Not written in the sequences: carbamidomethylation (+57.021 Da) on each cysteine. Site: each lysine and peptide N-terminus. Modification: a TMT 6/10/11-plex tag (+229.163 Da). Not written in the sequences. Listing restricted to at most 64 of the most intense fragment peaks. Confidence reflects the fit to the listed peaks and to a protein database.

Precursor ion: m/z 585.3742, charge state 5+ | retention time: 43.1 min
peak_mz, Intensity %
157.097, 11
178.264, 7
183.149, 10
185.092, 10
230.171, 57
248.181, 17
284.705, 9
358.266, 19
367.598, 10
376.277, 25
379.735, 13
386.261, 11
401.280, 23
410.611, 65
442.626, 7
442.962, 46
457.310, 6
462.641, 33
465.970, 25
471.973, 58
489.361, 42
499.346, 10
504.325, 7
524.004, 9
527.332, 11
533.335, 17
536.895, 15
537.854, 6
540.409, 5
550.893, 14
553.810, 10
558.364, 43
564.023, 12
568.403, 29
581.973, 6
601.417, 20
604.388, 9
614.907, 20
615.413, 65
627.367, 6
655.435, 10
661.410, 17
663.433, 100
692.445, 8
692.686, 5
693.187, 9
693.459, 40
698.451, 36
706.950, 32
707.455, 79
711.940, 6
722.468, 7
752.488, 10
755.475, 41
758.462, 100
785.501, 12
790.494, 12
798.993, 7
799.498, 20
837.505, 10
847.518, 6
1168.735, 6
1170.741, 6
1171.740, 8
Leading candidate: KKGVEPSPSPIKPGDIK (99%)
Modified residues: only the fixed ones
Monoisotopic mass: 2921.8292 Da
Intensity explained: 76%
Bonds covered: 13 of 16
Neutral mass: 2921.835 Da
Residues the ladder does not order: K1-V4
Peak identities:
GV internal 157.10
PS internal 185.09
whole tag 230.17
y1-H2O 358.27
b4^3+ 367.60
y1 376.28
y5^2+ 379.74
b5^3+ 410.61
y8^3+ 442.63
b6^3+ 442.96
b7^3+ 471.97
y2 489.36
b8^3+ 504.33
b9^3+ 533.34
b4^2+ 550.89
y6^2+ 558.36
PIK internal 568.40
precursor-NH3^5+ 581.97
y3 604.39
y7^2+ 614.91
b5^2+ 615.41
KPGD internal 627.37
SPIK internal 655.44
y4 661.41
y8^2+ 663.43
b7-H2O^2+ 698.45
y9^2+ 706.95
b7^2+ 707.46
b12^3+ 722.47
PSPIK internal 752.49
y10^2+ 755.48
y5 758.46
b9-H2O^2+ 790.49
y11^2+ 798.99
b9^2+ 799.50
PIKPGD internal 837.51
y12^2+ 847.52

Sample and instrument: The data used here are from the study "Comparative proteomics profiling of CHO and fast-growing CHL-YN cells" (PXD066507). The sample comes from Cricetulus griseus. The study compares the proteomes of antibody-producing Chinese hamster lung (CHL-YN) cells, antibody-producing CHO-K1 cells and Chinese hamster lung tissue. The aim is to find which features of the fast-growing CHL-YN host come from the tissue and which are unique to the cell line. Biological triplicates of each group were TMT10plex-labelled, pooled and fractionated into 24 fractions, so each run holds all groups. Experimental condition: tmt channels: CHO-K1-IgG cells, CHL-YN-IgG cells, lung tissue (triplicates); fraction: 24. Digestion: trypsin. Measured on Orbitrap Fusion Lumos (HCD).